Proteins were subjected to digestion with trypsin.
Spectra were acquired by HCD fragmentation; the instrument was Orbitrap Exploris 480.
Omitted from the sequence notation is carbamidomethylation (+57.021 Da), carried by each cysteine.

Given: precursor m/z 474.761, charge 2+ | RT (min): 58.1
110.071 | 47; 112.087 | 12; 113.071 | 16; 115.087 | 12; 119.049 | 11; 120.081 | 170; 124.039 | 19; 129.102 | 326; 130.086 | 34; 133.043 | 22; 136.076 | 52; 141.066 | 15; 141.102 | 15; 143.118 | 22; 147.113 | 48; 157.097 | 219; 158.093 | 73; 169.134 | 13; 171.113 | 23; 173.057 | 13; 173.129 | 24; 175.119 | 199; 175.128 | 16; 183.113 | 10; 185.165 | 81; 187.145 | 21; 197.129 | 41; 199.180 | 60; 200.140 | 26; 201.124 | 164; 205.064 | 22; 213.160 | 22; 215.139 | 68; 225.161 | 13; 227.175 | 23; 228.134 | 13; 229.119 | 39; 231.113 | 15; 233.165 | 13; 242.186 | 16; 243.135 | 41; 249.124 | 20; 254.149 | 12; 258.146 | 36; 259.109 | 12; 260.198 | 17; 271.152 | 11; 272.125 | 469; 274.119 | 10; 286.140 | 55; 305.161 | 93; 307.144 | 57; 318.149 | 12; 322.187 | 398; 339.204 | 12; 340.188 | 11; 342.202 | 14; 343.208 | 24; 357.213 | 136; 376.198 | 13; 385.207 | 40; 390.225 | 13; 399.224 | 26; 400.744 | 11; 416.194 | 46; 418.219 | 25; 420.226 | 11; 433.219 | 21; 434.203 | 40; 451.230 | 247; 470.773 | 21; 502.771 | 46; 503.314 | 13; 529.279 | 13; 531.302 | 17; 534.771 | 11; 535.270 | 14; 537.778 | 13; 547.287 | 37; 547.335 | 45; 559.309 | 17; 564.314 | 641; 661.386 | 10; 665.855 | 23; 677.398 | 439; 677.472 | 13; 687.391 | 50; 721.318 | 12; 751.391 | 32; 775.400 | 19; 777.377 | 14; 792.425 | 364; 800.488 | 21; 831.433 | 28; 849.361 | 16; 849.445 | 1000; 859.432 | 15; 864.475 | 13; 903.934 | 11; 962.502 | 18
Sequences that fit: {"VGDIIEFR": "99%"}
PTMs: none
Calculated mass: 947.5076 Da
Intensity explained: 79%
Observed mass: 947.507 Da
Fragment matches: 112.087 [imm. R-NH3] | 120.081 [imm. F] | 129.102 [a2] | 157.097 [b2] | 158.093 [y1-NH3] | 173.057 [int GD] | 175.119 [y1] | 199.180 [int II-CO] | 201.124 [int DI-CO] | 215.139 [int IE-CO] | 227.175 [int II] | 229.119 [int DI] | 243.135 [int IE] | 272.125 [b3] | 286.140 [int GDI] | 305.161 [y2-NH3] | 322.187 [y2] | 339.204 [y5(2+)] | 342.202 [int DII] | 357.213 [a4] | 385.207 [b4] | 399.224 [int GDII] | 433.219 [y3-H2O] | 434.203 [y3-NH3] | 451.230 [y3] | 547.287 [y4-NH3] | 564.314 [y4] | 677.398 [y5] | 775.400 [y6-NH3] | 792.425 [y6] | 831.433 [y7-H2O] | 849.445 [y7]